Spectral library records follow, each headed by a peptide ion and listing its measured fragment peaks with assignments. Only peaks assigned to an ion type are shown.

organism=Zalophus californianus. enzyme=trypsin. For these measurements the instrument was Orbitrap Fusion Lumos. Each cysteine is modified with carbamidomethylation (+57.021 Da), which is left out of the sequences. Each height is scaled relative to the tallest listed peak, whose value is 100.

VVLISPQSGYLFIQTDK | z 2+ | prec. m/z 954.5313
171.15	44	a2+
185.17	4	internal VL-CO
199.14	100	b2+
199.18	16	internal LI-CO
201.12	9	internal IS
213.16	9	internal VL
226.12	22	internal PQ
227.18	10	internal LI
230.11	8	internal QT
262.14	7	y2+
296.20	6	internal LIS-H2O
312.23	66	b3+
313.15	13	internal SPQ
314.21	14	internal LIS
363.19	19	y3+
421.21	4	internal SGYL
473.24	10	y4-H2O+
474.22	13	y4-NH3+
491.25	21	y4+
533.24	9	internal PQSGY
604.33	20	y5+
646.32	9	internal PQSGYL
698.86	10	y12++
751.40	30	y6+
864.48	18	y7+
1027.55	7	y8+
1084.57	17	y9+
1171.60	32	y10+
1282.64	8	y11-NH3+
1299.67	8	y11+
1379.70	5	y12-NH3+
1396.71	52	y12+
1483.75	32	y13+
1596.83	6	y14+
Confidence in the match: 0.99

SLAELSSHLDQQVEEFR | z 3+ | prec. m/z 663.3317
173.09	8	internal AE-CO
173.13	100	a2+
175.12	9	y1+
201.09	14	internal AE
201.12	33	b2+
225.10	5	internal SH
251.15	5	internal HL
272.16	8	b3+
322.19	14	y2+
451.23	7	y3+
580.28	18	y4+
650.82	10	y10++
651.32	11	y10++ iso1
679.34	13	y5+
694.34	5	y11++
694.84	7	y11++ iso1
737.85	9	y12++
738.36	15	y12++ iso1
794.40	11	y13++
794.90	15	y13++ iso1
807.41	9	y6+
885.93	5	y15-NH3++
894.44	19	y15++
894.94	34	y15++ iso1
918.44	7	y7-NH3+
935.46	16	y7+
1050.49	32	y8+
1163.58	27	y9+
1300.63	7	y10+
1301.64	8	y10+ iso1
1387.67	5	y11+
Confidence in the match: 0.99

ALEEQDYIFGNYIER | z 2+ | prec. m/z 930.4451
157.13	50	a2+
175.12	23	y1+
185.13	39	b2+
215.14	7	internal LE-CO
233.16	12	internal IF-CO
240.10	7	internal EQ-H2O
241.08	14	internal EE-H2O
243.13	6	internal LE
244.09	8	internal QD
251.10	8	internal DY-CO
258.11	8	internal EQ
259.09	10	internal EE
261.16	16	internal IF
279.10	13	internal DY
314.17	11	b3+
417.24	8	y3+
580.31	8	y4+
751.37	50	y6+
881.41	7	y7-NH3+
898.44	100	y7+
1011.52	53	y8+
1174.59	42	y9+
1289.61	47	y10+
1400.65	11	y11-NH3+
1417.67	26	y11+
1546.71	14	y12+
1675.76	7	y13+
Confidence in the match: 0.99